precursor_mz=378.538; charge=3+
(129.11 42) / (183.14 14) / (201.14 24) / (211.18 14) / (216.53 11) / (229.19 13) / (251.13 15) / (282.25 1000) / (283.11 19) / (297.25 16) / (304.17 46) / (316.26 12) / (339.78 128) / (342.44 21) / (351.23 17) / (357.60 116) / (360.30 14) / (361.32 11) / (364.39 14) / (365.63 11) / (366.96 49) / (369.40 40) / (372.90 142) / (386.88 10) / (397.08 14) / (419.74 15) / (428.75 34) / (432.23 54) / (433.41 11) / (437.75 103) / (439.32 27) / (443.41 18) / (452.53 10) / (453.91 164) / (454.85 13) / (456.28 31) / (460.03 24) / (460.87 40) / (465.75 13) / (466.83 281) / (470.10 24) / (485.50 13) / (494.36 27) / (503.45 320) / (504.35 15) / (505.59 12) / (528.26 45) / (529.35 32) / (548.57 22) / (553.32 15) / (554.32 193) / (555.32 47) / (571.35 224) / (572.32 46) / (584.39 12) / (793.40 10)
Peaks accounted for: 304.17 [y2] | 432.23 [y3] | 282.25 [y4^2+] | 339.78 [y5^2+] | 453.91 [y7^2+] | 503.45 [y8^2+] | 456.28 [b4] | 571.35 [b5] | 494.36 [y8-18^2+] | 439.32 [b4-17] | 554.32 [b5-17] | 372.90 [p-18^3+] | 433.41 [y3 iso1] | 555.32 [b5-17 iso1] | 572.32 [b5 iso1]
What it could be:
* KVIDDMKER	99%
Mods: none
Formula: C47H84N14O16S
Calculated monoisotopic mass: 1132.5910 Da
Share of listed intensity explained: 66%
Cleavages seen: 6 of 8
Protein match: 2-hydroxyacyl-CoA dehydratase (CD630_17490, Q186V7)
Organism: Clostridioides difficile
Residues the ladder does not order: I3-D4, E8-R9

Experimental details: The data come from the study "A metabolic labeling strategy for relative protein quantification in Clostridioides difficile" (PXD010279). The sample analysed here came from Clostridioides difficile 630. Conditions of this sample: strain: 630Δerm; material: cells; extract: cytosolic protein fraction; medium: brain heart infusion (BHI) complex medium; time: late exponential phase; internal standard: 15N-labelled cells grown on 15N-CDCM. The proteins were cleaved with trypsin. MS/MS on LTQ Orbitrap Velos, fragmentation by CID. MS2 resolution: low (0.5 m/z tolerance).